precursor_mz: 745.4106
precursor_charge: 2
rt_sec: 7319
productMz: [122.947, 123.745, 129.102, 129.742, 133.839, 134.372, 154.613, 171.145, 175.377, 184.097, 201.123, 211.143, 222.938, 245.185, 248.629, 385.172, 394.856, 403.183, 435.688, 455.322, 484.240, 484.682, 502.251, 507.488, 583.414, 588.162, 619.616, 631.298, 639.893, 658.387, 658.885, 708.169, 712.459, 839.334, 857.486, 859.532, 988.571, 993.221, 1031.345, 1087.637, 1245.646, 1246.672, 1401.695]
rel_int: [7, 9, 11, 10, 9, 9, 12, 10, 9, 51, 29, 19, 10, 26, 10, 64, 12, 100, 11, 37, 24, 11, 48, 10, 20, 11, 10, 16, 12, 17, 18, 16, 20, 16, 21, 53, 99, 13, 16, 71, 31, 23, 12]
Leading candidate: SSK[Succinyl]VEFEKPLLL
Conf.: probable
PTMs: succinylation on K3; Explained intensity: 64%; Cleavages seen: 8 of 11; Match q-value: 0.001; Species: Saccharomyces cerevisiae; Measured neutral mass: 1488.807 Da; Peptide ends: one end was not made by the enzyme
Fragment matches: 211.14 PL internal | 245.19 y2 | 385.17 b3-H2O | 403.18 b3 | 455.32 y4 | 484.24 b4-H2O | 502.25 b4 | 583.41 y5 | 631.30 b5 | 658.39 y10++ | 658.89 y10++ 13C | 712.46 y6 | 859.53 y7 | 988.57 y8 | 1087.64 y9 | 1245.65 b10

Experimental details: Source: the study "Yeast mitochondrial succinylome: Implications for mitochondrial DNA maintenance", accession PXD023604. Sample from Saccharomyces cerevisiae. The study maps lysine succinylation of proteins in purified mitochondria of Saccharomyces cerevisiae. Mitoplasts from wild type and an LSC1 deletion strain (succinyl-CoA ligase subunit) were analysed in biological triplicates, with anti-succinyllysine enrichment and a protein background aliquot. Experimental condition: material: mitochondria (mitoplasts); genotype: wild type; extract: anti-succinyllysine enrichment. enzyme=trypsin. Which instrument and fragmentation? LTQ Orbitrap Elite and HCD.